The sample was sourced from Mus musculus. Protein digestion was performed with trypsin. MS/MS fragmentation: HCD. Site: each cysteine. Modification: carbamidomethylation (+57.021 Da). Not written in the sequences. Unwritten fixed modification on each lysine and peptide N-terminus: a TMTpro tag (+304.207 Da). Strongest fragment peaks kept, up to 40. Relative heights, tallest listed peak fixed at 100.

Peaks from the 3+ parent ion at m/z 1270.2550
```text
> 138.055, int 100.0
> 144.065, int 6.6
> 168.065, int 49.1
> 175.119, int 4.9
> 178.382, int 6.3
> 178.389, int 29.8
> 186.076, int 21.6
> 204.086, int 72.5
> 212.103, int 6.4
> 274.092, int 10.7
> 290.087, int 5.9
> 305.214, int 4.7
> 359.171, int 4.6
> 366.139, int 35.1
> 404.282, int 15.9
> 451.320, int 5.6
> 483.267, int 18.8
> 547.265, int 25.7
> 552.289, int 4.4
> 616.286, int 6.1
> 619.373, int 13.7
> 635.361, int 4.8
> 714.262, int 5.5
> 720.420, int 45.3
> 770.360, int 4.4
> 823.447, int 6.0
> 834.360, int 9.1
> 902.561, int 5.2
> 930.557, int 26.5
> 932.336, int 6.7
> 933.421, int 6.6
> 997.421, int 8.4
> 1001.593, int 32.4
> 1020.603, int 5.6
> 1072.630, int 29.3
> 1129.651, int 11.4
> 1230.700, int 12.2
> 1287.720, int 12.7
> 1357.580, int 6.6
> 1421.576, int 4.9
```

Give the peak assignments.
175.119 -> y1 | 547.265 -> y5 | 714.262 -> y6 | 932.336 -> y8 | 404.282 -> b1 | 619.373 -> b3 | 720.420 -> b4 | 930.557 -> b6 | 1001.593 -> b7 | 1072.630 -> b8 | 1129.651 -> b9 | 1230.700 -> b10 | 1287.720 -> b11 | 483.267 -> y5-CH4SO | 616.286 -> y6-H3PO4 | 834.360 -> y8-H3PO4 | 997.421 -> y9-H3PO4 | 1421.576 -> y13-H3PO4 | 902.561 -> a6 | 212.103 -> int(PN) | 359.171 -> int(PNF) | 305.214 -> tag ion

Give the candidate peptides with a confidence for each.
VSQTPIAAGTGPNFSLSDLESSSYYSMS[+79.9663]PGAM[+15.9949]R, 98%